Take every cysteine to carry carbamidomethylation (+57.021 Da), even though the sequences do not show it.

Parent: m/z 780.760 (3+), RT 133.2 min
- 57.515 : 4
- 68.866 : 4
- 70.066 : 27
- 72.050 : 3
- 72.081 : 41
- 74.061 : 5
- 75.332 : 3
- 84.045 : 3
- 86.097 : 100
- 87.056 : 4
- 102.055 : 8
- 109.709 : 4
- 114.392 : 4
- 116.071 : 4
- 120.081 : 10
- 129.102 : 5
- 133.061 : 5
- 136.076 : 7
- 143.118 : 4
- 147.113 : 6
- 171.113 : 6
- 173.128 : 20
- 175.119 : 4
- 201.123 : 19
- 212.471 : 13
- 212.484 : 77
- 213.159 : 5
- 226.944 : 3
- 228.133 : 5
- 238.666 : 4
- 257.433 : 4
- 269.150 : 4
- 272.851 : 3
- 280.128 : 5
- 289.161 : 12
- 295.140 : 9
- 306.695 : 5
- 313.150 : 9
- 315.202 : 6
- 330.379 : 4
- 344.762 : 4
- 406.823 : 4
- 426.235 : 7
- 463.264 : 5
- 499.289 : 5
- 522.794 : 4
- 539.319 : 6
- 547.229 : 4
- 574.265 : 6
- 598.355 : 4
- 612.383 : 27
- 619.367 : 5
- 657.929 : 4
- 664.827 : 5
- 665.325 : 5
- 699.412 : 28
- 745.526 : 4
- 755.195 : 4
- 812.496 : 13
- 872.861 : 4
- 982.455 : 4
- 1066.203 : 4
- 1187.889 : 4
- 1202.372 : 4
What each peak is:
175.119 y1+
289.161 y3+
612.383 y6+
306.695 y6++
699.412 y7+
812.496 y8+
619.367 y12++
201.123 b2+
173.128 a2+
143.118 IG-CO internal
171.113 IG internal
228.133 NL internal
295.140 PTN-H2O internal
313.150 PTN internal
426.235 PTNL internal
539.319 PTNLL internal
574.265 PANYQ internal
70.066 imm P
74.061 imm T
84.045 imm E-H2O
86.097 imm L/I
87.056 imm N
102.055 imm E
136.076 imm Y
Top candidate: SLPANYQSLEPTNLLSPLIGGR (confidence 90%)
Modified residues: none; Chemical formula: C104H170N28O33; Matched intensity: 54%; From protein: Allantoicase (CNAG_01108, J9VLB6); Residues: 191-212; Taxon: Cryptococcus neoformans; Observed mass: 2339.258 Da; Order not shown by the fragments: S1-L2, P3-E10, P11-L14, P17-I19

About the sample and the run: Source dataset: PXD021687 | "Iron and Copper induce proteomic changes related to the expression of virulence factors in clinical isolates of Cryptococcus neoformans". Origin (species): Cryptococcus neoformans VNI. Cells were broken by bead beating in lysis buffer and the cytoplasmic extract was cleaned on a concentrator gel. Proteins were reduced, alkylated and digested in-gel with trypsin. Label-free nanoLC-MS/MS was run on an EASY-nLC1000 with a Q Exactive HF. Conditions of this sample: strain: clinical isolate 2807 (VNI); material: cytoplasmic protein extract of yeast cells; medium: minimal medium. The protease used was trypsin. Acquisition instrument: Q Exactive HF.